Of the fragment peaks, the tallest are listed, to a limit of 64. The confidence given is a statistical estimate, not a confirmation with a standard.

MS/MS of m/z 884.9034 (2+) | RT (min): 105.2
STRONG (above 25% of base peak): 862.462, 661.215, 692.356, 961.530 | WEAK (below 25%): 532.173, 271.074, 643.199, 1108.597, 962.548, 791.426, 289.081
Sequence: (+26)-M(ox)DENEFVAVTSTNAAK
Confidence: about even
Precursor neutral mass: 1767.792 Da
Peaks accounted for: 692.356 is y7, 791.426 is y8, 862.462 is y9, 961.530 is y10, 1108.597 is y11, 289.081 is b2, 532.173 is b4, 661.215 is b5, 271.074 is b2-H2O, 643.199 is b5-H2O

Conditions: Sample species: Mus musculus. Sample details: material: whole brain lysate immunoprecipitate; treatment: control IgG IP; extract: gel plug in-gel tryptic digest. The peptides come from proteins digested with trypsin. The instrument in this experiment was Q Exactive Plus.